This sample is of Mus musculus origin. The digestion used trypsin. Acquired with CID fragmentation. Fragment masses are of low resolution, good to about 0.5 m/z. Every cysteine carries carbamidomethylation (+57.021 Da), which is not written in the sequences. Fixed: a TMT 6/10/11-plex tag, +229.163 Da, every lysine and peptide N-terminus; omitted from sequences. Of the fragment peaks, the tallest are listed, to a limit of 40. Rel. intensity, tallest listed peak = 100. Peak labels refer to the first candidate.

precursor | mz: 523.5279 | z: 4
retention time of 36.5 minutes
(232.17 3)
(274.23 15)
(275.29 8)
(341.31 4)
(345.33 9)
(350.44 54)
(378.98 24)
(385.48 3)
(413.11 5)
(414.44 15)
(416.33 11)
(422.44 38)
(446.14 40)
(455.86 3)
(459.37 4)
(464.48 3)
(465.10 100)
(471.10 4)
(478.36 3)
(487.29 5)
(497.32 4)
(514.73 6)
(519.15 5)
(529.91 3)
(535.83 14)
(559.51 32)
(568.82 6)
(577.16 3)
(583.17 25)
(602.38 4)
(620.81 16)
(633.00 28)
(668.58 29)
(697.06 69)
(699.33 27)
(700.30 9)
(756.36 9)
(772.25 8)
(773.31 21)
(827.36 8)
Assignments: 232.17 -> y2 +GR; 345.33 -> y3 +L; 416.33 -> y4 +A; 487.29 -> y5 +A; 602.38 -> y6 +D; 699.33 -> y7 +P; 350.44 -> y7^2; 756.36 -> y8 +G; 827.36 -> y9 +A; 414.44 -> y9^2; 478.36 -> y10^2 +Q; 568.82 -> b8^2; 633.00 -> b9^2 +Q; 422.44 -> b9^3; 668.58 -> b10^2 +A; 446.14 -> b10^3; 697.06 -> b11^2 +G; 465.10 -> b11^3; 535.83 -> b13^3 +PD; 559.51 -> b14^3 +A; 583.17 -> b15^3 +A; 620.81 -> b16^3 +L; 700.30 -> y7 isotope
Best hit: LREHGNEAQAGPDAALGR
ID confidence: 99%
PTMs: only the fixed ones
Molecular formula: C84[13C]4H144N29[15N]O29
Monoisotopic mass: 2090.0820 Da
Backbone bonds with an ion: 9 of 17
Stretches of unproven order: L1-A8, G17-R18